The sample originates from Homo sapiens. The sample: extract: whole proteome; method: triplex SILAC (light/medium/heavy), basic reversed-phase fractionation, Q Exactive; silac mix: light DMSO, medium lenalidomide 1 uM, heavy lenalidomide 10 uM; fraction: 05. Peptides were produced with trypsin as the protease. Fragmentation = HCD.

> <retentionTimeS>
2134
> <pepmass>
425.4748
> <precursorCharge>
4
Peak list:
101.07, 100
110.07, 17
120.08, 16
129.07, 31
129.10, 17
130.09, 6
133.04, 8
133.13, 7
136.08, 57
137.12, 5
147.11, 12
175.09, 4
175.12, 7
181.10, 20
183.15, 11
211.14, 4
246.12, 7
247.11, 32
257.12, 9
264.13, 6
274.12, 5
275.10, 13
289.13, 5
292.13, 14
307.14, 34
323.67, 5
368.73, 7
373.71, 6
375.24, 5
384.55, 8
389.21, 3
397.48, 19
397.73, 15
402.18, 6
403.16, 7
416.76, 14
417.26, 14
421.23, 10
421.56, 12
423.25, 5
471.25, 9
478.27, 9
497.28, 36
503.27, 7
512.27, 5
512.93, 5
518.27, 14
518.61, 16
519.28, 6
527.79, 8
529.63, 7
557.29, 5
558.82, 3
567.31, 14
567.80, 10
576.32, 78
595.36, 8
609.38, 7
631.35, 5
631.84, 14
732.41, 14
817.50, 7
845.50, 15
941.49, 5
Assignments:
m/z 147.11: y1
m/z 307.14: y2
m/z 557.29: y4
m/z 941.49: y7
m/z 471.25: y7(2+)
m/z 527.79: y8(2+)
m/z 576.32: y9(2+)
m/z 384.55: y9(3+)
m/z 129.07: b2
m/z 257.12: b3
m/z 129.10: y1-H2O
m/z 130.09: y1-NH3
m/z 289.13: y2-H2O
m/z 519.28: y8-NH3(2+)
m/z 567.31: y9-H2O(2+)
m/z 567.80: y9-NH3(2+)
m/z 631.35: y10-H2O(2+)
m/z 631.84: y10-NH3(2+)
m/z 402.18: b4-H2O
m/z 403.16: b4-NH3
m/z 101.07: a2
m/z 183.15: internal PI-CO
m/z 211.14: internal PI
m/z 264.13: internal QY-CO
m/z 274.12: internal IC[Carbamidomethyl]
m/z 292.13: internal QY
m/z 595.36: internal PILRD
m/z 732.41: internal PILRDH
m/z 110.07: imm H
m/z 133.04: imm C(cam)
m/z 136.08: imm Y
Putative IDs: {"GAQYQPILRDHIC[Carbamidomethyl]K": "confident, 99%"}
Modifications: carbamidomethylation on C13 | Calculated monoisotopic mass: 1697.8672 Da | Precursor error: +1.7 ppm | Share of listed intensity explained: 60% | Bonds covered: 8 of 13 | Source protein: DNA (cytosine-5)-methyltransferase 1 (DNMT1, P26358) | Protein positions: 1402-1415 | Observed mass: 1697.870 Da | Order not fixed by the main ion series: G1-A2, Y4-Q5, L8-D10, H11-I12